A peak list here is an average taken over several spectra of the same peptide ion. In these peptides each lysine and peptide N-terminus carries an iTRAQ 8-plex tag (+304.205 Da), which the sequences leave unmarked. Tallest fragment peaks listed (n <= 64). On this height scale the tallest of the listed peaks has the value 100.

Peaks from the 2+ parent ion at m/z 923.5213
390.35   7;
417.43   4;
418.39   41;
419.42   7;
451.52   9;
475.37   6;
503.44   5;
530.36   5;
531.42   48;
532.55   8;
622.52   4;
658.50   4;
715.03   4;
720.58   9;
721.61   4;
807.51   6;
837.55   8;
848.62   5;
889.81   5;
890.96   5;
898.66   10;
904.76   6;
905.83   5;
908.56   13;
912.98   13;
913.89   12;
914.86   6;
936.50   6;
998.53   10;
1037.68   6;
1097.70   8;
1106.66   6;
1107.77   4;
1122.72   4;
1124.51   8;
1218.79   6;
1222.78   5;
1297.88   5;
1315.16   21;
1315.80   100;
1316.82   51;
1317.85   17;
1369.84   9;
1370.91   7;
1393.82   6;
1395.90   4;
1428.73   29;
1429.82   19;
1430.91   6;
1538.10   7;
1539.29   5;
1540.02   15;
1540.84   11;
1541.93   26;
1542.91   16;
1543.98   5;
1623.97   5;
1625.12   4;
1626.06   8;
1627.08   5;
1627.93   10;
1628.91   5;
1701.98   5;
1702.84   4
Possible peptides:
  IIPGYGGGMSSAK (prob. 0.98)
Chemical formula: C68[13C]14H136N20[15N]2O23S; Matched intensity: 50%; Residues whose order the peaks leave open: G4-Y5, G6-A12
Peak assignments:
mz,ion
390.35,a1
418.39,b1
419.42,b1+i
451.52,y1
503.44,a2
531.42,b2
532.55,b2+i
658.50,y11²⁺
715.03,y12²⁺
848.62,b5
998.53,y8
1122.72,a9
1218.79,y10
1315.80,y11
1316.82,y11+i
1395.90,b12
1428.73,y12
1429.82,y12+i

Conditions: Sample: Arabidopsis thaliana. Fragmentation was carried out by CID. Fragment masses are of low resolution, good to about 0.5 m/z.